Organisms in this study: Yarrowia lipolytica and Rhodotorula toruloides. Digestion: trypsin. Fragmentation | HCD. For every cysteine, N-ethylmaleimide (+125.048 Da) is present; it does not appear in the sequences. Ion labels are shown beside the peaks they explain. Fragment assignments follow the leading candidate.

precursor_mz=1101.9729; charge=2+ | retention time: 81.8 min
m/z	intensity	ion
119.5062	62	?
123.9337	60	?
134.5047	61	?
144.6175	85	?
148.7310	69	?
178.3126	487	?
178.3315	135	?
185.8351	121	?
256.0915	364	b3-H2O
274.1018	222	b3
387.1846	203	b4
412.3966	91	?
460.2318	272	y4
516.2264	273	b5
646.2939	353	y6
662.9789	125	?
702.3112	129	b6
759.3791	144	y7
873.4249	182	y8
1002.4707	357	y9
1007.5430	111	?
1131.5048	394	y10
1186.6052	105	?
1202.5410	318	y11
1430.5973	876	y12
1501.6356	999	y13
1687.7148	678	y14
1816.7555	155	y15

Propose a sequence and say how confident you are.
DSALEWACAEENLGEGPMR
Probability: 99%

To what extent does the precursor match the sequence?
Computed m/z 1101.9752, giving -2.1 ppm error.

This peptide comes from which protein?
DNA helicase (Rt10032_c24g6683, A0A511KRZ8, Rhodotorula toruloides), residues 874 to 892 (shared; other genes: 3).

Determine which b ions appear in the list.
b3, b4, b5 and b6.

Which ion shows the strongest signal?
The signal at m/z 1501.6356 is annotated y13: the last 13 residues (ACAEENLGEGPMR), charge 1+.